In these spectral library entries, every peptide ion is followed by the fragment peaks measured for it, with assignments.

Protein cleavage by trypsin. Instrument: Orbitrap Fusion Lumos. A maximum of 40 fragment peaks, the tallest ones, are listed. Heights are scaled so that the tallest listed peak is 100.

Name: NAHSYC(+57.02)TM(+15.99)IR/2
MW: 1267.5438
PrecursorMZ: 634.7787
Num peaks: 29
110.071 79 imm H
111.977 7
117.305 7
134.515 8
140.852 8
148.163 11
158.092 17 a2
175.119 20 y1
194.728 10
214.174 9
225.099 13 internal-HS
275.128 10
305.136 16 b3-H2O
318.149 11
323.146 23 b3
341.183 14
542.239 37 y8^2
570.371 21
616.319 13
632.325 13
696.322 15 y5
795.385 24 y6-CH4SO
833.576 12
859.378 18 y6
882.414 100 y7-CH4SO
946.413 51 y7
1001.465 33
1019.473 65 y8-CH4SO
1065.459 38 y8-H2O
Assignment confidence: confident, 99%

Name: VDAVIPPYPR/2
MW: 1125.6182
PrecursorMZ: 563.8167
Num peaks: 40
110.071 2
120.081 1
129.102 2
136.075 3 imm Y
143.118 4 internal-AV-CO
148.075 2
169.097 1
171.112 2 internal-AV
187.107 3 a2
213.160 2 internal-VI
215.102 13 b2
217.133 10
245.128 12
266.124 1
272.171 2 y2
273.123 38
284.196 2 internal-AVI
286.139 39 b3
290.149 16
304.129 4
311.151 1
328.186 2
339.202 4
357.214 10 a4
373.186 18
385.207 13 b4
399.223 8 internal-DAVI
401.181 54
473.241 1
519.225 2
532.286 6 y4
536.248 2
569.309 2
612.314 6 y5-NH3
629.339 100 y5
742.422 24 y6
817.415 2
841.493 9 y7
912.526 9 y8
1027.555 5 y9
Assignment confidence: confident, 99%